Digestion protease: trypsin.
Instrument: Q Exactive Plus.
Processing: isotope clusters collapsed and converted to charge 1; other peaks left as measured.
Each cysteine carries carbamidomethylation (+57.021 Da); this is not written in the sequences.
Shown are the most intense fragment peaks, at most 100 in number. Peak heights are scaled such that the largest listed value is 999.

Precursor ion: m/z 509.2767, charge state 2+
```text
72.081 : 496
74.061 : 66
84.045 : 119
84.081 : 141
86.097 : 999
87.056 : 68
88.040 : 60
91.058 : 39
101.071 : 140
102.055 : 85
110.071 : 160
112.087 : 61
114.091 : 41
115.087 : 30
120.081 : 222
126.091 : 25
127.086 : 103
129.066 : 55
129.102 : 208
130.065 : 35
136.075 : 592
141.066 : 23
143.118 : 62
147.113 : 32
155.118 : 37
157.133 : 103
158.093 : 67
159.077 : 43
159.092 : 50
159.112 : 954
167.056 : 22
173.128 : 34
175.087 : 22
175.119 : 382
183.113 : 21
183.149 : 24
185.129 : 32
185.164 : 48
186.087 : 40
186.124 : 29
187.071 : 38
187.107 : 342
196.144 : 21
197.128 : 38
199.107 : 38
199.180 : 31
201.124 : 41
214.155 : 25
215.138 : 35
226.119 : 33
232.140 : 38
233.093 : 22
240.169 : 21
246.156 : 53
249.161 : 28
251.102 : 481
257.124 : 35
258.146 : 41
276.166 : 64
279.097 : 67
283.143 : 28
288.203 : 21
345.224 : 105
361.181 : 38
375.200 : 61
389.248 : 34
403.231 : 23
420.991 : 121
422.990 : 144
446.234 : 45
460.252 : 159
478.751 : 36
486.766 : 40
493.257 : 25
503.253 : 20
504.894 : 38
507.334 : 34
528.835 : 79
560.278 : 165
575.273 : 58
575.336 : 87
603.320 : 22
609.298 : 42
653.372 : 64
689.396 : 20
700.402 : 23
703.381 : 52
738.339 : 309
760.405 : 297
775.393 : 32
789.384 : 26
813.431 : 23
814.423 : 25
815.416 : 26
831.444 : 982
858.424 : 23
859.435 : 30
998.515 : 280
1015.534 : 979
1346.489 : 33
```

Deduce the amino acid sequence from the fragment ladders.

From precursor m/z 509.2767 and charge 2+, the neutral mass comes to 1016.539 Da.

y ions in order from the C-terminus, measured from water plus a proton (19.018):
y1 175.119: +156.101 = R
y2 276.166: +101.047 = T
y3 389.248: +113.082 = L/I
y4 575.336: +186.088 = W
y5 703.381: +128.045 = Q
y6 760.405: +57.024 = G
y7 831.444: +71.039 = A
From the last y ion to the whole peptide (MH+): 186.10 = possibly S + V (order not shown)

The b-ion series, read from the N-terminus, with a start of 1.007 (one proton):
b2 187.107: +186.100 = possibly S + V (order not shown)
b3 258.146: +71.039 = A

These singly charged ions give only part of the sequence: <gap 186.100>AGQWLTR. Mass does not tell L from I, so L stands for either.

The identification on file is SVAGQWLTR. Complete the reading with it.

- SV: calculated 186.100, observed 186.100
The whole peptide comes to 1016.540 Da, against 1016.539 measured.

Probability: 0.99
Marked peaks: 72.081 immonium V, 74.061 immonium T, 84.045 immonium Q-NH3, 86.097 immonium L/I, 101.071 immonium Q, 112.087 immonium R-NH3, 129.066 AG internal, 158.093 y1-NH3, 159.092 immonium W, 159.112 a2, 175.119 y1, 186.087 GQ internal, 187.107 b2, 197.128 LT-H2O internal, 215.138 LT internal, 257.124 AGQ internal, 258.146 b3, 276.166 y2, 389.248 y3, 575.336 y4, 703.381 y5, 760.405 y6, 813.431 y7-H2O, 814.423 y7-NH3, 831.444 y7